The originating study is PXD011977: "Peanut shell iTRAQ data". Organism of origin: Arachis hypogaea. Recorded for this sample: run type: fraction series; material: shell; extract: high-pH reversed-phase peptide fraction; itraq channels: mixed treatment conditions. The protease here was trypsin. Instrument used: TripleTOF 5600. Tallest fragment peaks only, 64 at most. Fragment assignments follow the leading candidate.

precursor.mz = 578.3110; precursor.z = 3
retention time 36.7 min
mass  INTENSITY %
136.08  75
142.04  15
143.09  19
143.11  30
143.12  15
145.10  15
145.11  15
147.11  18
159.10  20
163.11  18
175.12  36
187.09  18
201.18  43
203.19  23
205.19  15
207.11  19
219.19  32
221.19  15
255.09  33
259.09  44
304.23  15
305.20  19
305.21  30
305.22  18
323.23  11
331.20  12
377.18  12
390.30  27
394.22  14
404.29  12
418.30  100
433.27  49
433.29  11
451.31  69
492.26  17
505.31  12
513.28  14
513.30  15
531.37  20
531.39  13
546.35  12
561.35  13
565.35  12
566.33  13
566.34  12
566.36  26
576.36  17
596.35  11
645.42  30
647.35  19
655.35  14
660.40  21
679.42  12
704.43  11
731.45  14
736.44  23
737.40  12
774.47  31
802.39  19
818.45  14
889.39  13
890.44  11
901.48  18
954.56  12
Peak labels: y1 +R = 175.12, y4 +MVS = 492.26, y6 +FY = 802.39, b1 +[iTRAQ8plex]-Q = 433.27, b2 +L = 546.35, b3 +N = 660.40, Y immonium = 136.08, tag ion = 305.21
Likeliest peptide: [iTRAQ8plex]-QLNALSFYMVSR
Estimated confidence: almost certain
Runners-up: none close
Formula: C71[13C]7H125N20[15N]O21S
Theoretical neutral mass: 1731.9285 Da
Error: -10.0 ppm
Share of listed intensity explained: 18%
Bond coverage: 6 of 11
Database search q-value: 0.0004
Measured neutral mass: 1731.911 Da
Residues whose order the peaks leave open: A4-S6, F7-Y8, M9-S11